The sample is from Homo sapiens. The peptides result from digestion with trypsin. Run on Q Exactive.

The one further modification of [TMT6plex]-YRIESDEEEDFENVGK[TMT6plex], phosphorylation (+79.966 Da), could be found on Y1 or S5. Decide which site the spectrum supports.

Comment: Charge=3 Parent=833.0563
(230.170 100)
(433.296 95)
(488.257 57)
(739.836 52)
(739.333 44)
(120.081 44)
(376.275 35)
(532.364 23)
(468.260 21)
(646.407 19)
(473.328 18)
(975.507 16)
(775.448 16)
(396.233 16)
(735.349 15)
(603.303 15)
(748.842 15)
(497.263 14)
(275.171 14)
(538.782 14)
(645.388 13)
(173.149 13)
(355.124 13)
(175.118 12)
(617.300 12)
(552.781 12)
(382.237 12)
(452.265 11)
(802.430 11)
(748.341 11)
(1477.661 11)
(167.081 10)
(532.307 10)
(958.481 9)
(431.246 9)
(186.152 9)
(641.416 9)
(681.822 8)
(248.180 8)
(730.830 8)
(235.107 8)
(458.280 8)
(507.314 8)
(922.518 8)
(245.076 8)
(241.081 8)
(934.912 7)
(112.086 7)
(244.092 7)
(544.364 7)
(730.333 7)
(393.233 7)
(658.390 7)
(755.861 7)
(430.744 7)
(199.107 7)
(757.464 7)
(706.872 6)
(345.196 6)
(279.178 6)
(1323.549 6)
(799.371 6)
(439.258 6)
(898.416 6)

The modification is on S5: [TMT6plex]-YRIES[Phospho]DEEEDFENVGK[TMT6plex]. S5 accounts for b2++ at 275.171, b1 at 393.233 and b4++ at 396.233, which Y1 cannot do.

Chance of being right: 99%
Explained peaks: 112.09: imm(R-NH3), 120.08: imm(F), 230.17: intact tag, 244.09: EN internal, 245.08: DE internal, 275.17: b2++, 376.28: y1, 393.23: b1, 396.23: b4++, 430.74: b5-H3PO4++, 433.30: y2, 488.26: b6-H3PO4++, 532.31: b2-NH3, 532.36: y3, 552.78: b7-H3PO4++, 617.30: b8-H3PO4++, 645.39: b3-NH3, 646.41: y4, 681.82: b9-H3PO4++, 739.33: b10-H3PO4++, 739.84: b10-H3PO4++ M+1, 775.45: y5, 922.52: y6, 975.51: b6-H3PO4, 1477.66: b10-H3PO4